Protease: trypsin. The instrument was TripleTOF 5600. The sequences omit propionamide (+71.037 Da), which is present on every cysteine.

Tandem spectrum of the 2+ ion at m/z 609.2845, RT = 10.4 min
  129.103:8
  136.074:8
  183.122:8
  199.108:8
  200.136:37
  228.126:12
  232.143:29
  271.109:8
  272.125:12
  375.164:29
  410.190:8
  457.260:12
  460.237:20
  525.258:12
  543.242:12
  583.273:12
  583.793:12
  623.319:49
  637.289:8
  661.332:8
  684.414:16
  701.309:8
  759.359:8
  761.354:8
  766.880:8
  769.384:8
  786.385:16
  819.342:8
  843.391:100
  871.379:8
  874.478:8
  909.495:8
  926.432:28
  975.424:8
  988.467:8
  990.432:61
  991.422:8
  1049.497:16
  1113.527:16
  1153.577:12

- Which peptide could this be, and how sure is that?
  NLM[Oxidation]GYYIDGR (confidence 99%)

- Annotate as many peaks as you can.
  232.143 y2+
623.319 y5+
786.385 y6+
843.391 y7+
990.432 y8+
375.164 b3+
926.432 y8-CH4SO+
200.136 a2+
136.074 Y immonium

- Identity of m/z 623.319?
  m/z 623.319 is identified as y5+, representing the last 5 residues (YIDGR), charge 1+.

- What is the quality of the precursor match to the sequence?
  By calculation the m/z is 609.2846, which means an error of -0.2 ppm.

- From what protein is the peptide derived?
  Myomesin 2a (myom2a, A0A8C4HV11), residues 613 to 622.